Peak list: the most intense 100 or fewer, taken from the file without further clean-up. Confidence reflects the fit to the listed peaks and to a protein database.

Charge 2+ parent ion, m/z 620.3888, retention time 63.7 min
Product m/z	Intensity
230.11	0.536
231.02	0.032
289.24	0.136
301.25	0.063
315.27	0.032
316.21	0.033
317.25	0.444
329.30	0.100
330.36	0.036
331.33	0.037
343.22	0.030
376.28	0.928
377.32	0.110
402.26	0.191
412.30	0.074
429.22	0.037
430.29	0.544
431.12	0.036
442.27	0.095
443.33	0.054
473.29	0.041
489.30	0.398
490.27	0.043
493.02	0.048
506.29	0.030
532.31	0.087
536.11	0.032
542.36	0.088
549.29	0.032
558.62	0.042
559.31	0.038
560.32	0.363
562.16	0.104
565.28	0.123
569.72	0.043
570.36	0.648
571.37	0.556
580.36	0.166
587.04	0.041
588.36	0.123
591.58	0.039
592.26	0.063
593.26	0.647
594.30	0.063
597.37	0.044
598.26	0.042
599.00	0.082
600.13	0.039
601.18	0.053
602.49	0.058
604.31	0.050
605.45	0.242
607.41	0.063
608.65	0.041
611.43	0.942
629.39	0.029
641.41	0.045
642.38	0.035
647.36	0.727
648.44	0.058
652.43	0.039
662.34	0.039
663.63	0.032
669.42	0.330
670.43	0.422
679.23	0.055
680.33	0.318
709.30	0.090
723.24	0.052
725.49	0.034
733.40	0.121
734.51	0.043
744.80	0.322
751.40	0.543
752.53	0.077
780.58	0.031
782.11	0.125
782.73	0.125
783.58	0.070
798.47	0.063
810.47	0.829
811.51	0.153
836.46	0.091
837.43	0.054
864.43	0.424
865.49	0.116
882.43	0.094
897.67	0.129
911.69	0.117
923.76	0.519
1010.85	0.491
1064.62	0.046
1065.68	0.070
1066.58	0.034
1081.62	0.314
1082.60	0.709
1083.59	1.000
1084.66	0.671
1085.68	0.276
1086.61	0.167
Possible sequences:
- (+229.16)-SLYSAIK(+229.16) (0.99)
Modifications: a TMT 6/10/11-plex tag on the N-terminus and a TMT 6/10/11-plex tag on K7
Molecular formula: C52[13C]8H100N10[15N]2O15
Monoisotopic mass: 1238.7640 Da
Explained intensity: 45%
From protein: Annexin A3 (ANXA3, P12429)
Position in protein: 298-304
Protein's organism: Homo sapiens
What each peak is: 376.28 y1, 489.30 y2, 560.32 y3, 647.36 y4, 810.47 y5, 317.25 b1, 430.29 b2, 593.26 b3, 680.33 b4, 751.40 b5, 864.43 b6, 542.36 y3-H2O, 629.39 y4-H2O, 412.30 b2-H2O, 662.34 b4-H2O, 733.40 b5-H2O, 289.24 a1, 402.26 a2, 565.28 a3, 836.46 a6, 611.43 parent-H2O(2+), 377.32 y1+i, 431.12 b2+i, 490.27 y2+i, 594.30 b3+i, 648.44 y4+i, 734.51 b5-H2O+i, 752.53 b5+i, 811.51 y5+i, 865.49 b6+i

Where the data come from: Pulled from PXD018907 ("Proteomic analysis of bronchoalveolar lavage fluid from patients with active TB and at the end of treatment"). The sample analysed here came from Homo sapiens. Conditions of this sample: material: bronchoalveolar lavage fluid supernatant; mixed groups: active TB pretreatment and end of treatment in one TMT set; extract: albumin and IgG depleted, C18 StageTip fractionated peptides; fraction: fraction 8. Protein digestion was performed with trypsin. The peptide ions were fragmented by CID; the mass spectrometer was Orbitrap Fusion Lumos. Expect fragment mass errors of up to 0.5 m/z.